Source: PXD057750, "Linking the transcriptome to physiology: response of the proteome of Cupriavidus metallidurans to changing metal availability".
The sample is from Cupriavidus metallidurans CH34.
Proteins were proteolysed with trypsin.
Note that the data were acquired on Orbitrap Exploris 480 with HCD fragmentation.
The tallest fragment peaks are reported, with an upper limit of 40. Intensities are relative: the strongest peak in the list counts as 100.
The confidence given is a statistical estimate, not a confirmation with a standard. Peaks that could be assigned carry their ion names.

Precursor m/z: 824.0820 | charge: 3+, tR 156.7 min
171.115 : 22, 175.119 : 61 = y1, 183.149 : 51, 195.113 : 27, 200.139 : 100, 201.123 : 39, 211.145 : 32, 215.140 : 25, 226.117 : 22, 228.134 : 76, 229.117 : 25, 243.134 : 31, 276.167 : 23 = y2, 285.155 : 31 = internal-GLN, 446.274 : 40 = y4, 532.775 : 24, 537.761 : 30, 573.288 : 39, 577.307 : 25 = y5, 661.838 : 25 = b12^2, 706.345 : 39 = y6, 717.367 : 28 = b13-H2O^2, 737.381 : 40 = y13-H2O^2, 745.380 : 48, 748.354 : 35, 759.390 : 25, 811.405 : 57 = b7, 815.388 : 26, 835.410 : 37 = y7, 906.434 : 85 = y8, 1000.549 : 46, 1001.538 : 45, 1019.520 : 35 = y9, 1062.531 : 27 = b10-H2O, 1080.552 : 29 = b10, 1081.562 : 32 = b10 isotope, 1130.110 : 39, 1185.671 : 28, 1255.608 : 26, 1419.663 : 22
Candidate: FGLNHIEPATLEELAEEMGLTR - 0.99
Mods: none; Elemental formula: C108H172N28O36S; Calculated monoisotopic mass: 2469.2210 Da; Error: +1.3 ppm; Share of listed intensity explained: 41%; Backbone bonds with an ion: 11 of 21; Protein: RNA polymerase sigma factor RpoS (rpoS, Q1LLI2); Position in protein: 336-357; Protein's organism: Cupriavidus metallidurans; Neutral mass: 2469.224 Da; Order taken from the database: F1-E7, P8-T10, L11-E12, G19-L20